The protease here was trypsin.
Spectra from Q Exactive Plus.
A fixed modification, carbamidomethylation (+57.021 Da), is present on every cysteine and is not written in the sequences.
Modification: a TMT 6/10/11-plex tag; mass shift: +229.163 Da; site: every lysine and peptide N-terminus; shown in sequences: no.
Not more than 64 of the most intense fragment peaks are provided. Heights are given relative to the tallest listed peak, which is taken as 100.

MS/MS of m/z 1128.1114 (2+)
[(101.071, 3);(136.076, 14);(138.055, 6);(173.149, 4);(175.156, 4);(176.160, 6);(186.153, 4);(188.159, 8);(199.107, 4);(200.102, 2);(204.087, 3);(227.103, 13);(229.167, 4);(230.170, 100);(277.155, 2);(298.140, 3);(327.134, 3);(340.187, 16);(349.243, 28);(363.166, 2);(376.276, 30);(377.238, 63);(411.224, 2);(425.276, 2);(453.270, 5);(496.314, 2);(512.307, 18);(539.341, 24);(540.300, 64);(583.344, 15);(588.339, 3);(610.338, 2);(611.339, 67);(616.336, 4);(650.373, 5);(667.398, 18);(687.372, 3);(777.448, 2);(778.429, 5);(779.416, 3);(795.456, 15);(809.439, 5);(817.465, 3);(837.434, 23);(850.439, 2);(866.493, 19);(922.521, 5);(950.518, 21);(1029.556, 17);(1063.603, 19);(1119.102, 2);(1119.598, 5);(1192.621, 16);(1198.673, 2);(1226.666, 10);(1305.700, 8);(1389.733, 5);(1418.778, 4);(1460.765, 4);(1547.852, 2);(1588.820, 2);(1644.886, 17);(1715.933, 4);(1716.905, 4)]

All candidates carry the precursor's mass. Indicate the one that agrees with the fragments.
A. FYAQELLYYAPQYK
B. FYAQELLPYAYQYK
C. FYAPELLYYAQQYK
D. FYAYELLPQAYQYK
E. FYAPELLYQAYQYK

Option C, FYAPELLYYAQQYK. Tally of matched b and y ions: 10 for A, 10 for B, 21 for C, 12 for D and 19 for E.

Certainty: 99%
Annotated peaks:
Imm-Q 101.071
Imm-Y 136.076
int(PE-CO) 199.107
int(AQ) 200.102
int(PE) 227.103
whole tag 230.170
int(LY) 277.155
int(APE) 298.140
int(YY) 327.134
int(PEL) 340.187
a1 349.243
int(YAQ) 363.166
y1 376.276
b1 377.238
int(APEL) 411.224
int(PELL) 453.270
a2 512.307
y2 539.341
b2 540.300
a3 583.344
b3 611.339
int(PELLY) 616.336
y3-NH3 650.373
y3 667.398
y4-H2O 777.448
y4-NH3 778.429
y4 795.456
a5 809.439
b5 837.434
y5 866.493
a6 922.521
b6 950.518
y6 1029.556
b7 1063.603
precursor-H2O(2+) 1119.102
precursor-NH3(2+) 1119.598
y7 1192.621
a8 1198.673
b8 1226.666
y8 1305.700
b9 1389.733
y9 1418.778
b10 1460.765
b11 1588.820
y11 1644.886
y12 1715.933